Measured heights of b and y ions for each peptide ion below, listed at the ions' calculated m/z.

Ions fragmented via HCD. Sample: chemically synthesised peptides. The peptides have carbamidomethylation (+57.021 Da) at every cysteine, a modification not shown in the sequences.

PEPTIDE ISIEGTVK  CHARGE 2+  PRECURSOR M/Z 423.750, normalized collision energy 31
147.113 100 y1
201.123 3 b2
246.181 2 y2
314.207 12 b3
347.229 1 y3
443.250 18 b4
500.271 1 b5
533.293 1 y5
601.319 1 b6
646.377 9 y6
700.388 3 b7

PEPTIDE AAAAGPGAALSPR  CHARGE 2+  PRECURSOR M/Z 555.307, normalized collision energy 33
143.081 9 b2
175.119 86 y1
214.119 4 b3
272.172 100 y2
359.204 5 y3
439.230 8 b6
472.288 10 y4
543.325 12 y5
614.362 13 y6
825.458 20 y9

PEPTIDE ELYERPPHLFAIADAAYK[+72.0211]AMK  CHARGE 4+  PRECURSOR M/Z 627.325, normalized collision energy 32
147.113 35 y1
243.134 61 b2
278.153 16 y2
346.174 3 b5++
349.190 24 y3
356.689 6 y5++
443.227 5 b7++
485.239 1 y8++
511.756 9 b8++
520.758 1 y9++
549.307 28 y4
568.298 15 b9++
577.300 3 y10++
641.833 3 b10++
677.351 9 b11++
686.352 14 y12++
691.341 11 b5
701.035 4 y18+++
712.370 100 y5
783.407 37 y6
787.396 2 b20+++
854.444 17 y7
908.477 2 y16++
979.494 5 b17++
1022.505 7 b8
1132.580 3 y19++
1135.589 2 b9
1371.698 4 y12

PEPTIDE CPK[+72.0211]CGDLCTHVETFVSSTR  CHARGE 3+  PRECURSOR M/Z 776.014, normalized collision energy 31
175.119 84 y1
276.167 19 y2
450.231 11 y4
513.267 3 y9++
549.299 28 y5
618.237 5 b4
632.320 52 y11++
696.367 31 y6
797.415 57 y7
854.902 33 y15++
926.458 100 y8
938.905 28 b15++
1025.526 72 y9
1083.501 2 y18++
1162.585 16 y10

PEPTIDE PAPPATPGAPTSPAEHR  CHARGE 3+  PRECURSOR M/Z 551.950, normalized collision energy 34
169.097 30 b2
175.119 33 y1
266.150 17 b3
305.159 49 y5++
312.178 38 y2
348.675 15 y6++
434.240 8 b5
441.220 10 y3
447.725 34 y8++
511.754 4 y10++
512.258 26 y4
535.287 32 b6
560.281 16 y11++
609.310 100 y5
689.362 8 b8
696.342 55 y6
743.376 23 y15++
760.399 19 b9
797.390 47 y7
894.443 81 y8
965.480 4 y9
1022.501 10 y10
1119.554 19 y11

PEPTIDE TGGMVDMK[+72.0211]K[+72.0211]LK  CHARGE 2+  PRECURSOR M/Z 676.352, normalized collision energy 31
147.113 34 y1
159.076 32 b2
216.098 100 b3
260.197 9 y2
347.138 19 b4
446.207 5 b5
460.313 23 y3
503.286 4 y7++
546.757 1 b9++
597.317 1 y9++
625.828 3 y10++
660.429 8 y4
692.274 2 b7
791.470 24 y5
906.496 69 y6
1005.565 32 y7
1136.605 4 y8
1193.627 7 y9
1250.648 5 y10

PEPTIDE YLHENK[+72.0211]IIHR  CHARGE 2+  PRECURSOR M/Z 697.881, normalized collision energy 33
175.119 23 y1
277.155 2 b2
312.178 11 y2
414.214 24 b3
425.262 14 y3
538.346 7 y4
543.256 3 b4
559.807 100 y8++
616.349 11 y9++
657.299 4 b5
738.462 4 y5
852.505 33 y6
857.415 4 b6
970.499 6 b7
981.548 47 y7
1118.607 26 y8
1220.642 4 b9

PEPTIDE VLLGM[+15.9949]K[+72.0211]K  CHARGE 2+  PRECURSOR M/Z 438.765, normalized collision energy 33
147.113 6 y1
213.160 52 b2
326.244 1 b3
332.689 9 y5++
347.229 45 y2
389.231 1 y6++
494.264 13 y3
551.286 83 y4
664.370 100 y5
777.454 20 y6

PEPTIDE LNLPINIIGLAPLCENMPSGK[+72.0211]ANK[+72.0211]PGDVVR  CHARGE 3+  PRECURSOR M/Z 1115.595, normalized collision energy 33
175.119 19 y1
228.134 23 b2
274.187 7 y2
341.218 8 b3
373.256 22 y3
438.271 24 b4
488.283 6 y4
545.304 6 y5
551.355 14 b5
642.357 100 y6
665.398 8 b6
734.891 9 y13++
778.482 7 b7
842.473 15 y7
891.566 5 b8
948.588 5 b9
956.516 17 y8
1027.553 27 y9
1061.672 4 b10
1132.709 6 b11
1227.669 4 y10
1284.691 8 y11
1371.723 9 y12
1468.775 73 y13
1599.816 4 y14
1713.859 3 y15

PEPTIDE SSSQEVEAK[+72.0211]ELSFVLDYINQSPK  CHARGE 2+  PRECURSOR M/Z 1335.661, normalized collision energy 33
147.113 31 y1
244.166 64 y2
331.198 42 y3
573.299 97 y5
618.273 38 b6
686.383 54 y6
849.446 75 y7
964.473 35 y8
1077.557 57 y9
1176.626 55 y10
1323.694 44 y11
1410.726 100 y12
1652.853 63 y14

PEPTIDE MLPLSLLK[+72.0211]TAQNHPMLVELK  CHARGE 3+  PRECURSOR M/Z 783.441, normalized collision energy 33
147.113 71 y1
245.132 30 b2
260.197 73 y2
389.239 32 y3
790.927 34 y13++
829.485 99 y7
847.469 44 y14++
947.527 100 y16++
1208.646 30 y10
1279.683 45 y11
1380.730 63 y12